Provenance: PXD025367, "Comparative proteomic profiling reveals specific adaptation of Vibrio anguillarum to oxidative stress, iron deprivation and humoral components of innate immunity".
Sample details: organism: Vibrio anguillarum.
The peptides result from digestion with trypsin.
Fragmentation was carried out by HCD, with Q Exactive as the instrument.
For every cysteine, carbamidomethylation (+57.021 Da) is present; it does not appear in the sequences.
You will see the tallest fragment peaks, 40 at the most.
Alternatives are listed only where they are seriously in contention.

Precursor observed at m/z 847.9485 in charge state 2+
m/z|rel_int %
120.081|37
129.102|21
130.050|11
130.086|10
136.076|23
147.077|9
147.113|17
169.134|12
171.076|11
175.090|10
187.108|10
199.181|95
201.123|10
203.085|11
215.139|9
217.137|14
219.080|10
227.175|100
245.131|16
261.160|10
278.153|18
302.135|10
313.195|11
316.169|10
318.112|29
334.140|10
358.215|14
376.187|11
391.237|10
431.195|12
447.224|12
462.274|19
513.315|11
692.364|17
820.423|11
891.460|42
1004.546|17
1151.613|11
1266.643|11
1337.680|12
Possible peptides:
1. ILMAN[Deamidated]FLAQTEALMK: almost certain
Molecular formula: C76H127N17O22S2 | Matched intensity: 83% | Bond coverage: 12 of 14 | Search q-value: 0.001 | Precursor neutral mass: 1693.882 Da
Interpreted peaks:
120.081	imm(F)
129.102	y1-H2O
130.086	y1-NH3
147.113	y1
175.090	internal-MA-CO
199.181	a2
203.085	internal-MA
217.137	internal-LM-CO
227.175	b2
245.131	internal-LM
261.160	internal-FL
278.153	y2
302.135	internal-TEA
316.169	internal-LMA
318.112	internal-MAN[Deamidated]
334.140	internal-AN[Deamidated]F
358.215	b3
376.187	internal-N[Deamidated]FL
391.237	y3
431.195	internal-LMAN[Deamidated]
447.224	internal-AN[Deamidated]FL
462.274	y4
692.364	y6
820.423	y7
891.460	y8
1004.546	y9
1151.613	y10
1266.643	y11
1337.680	y12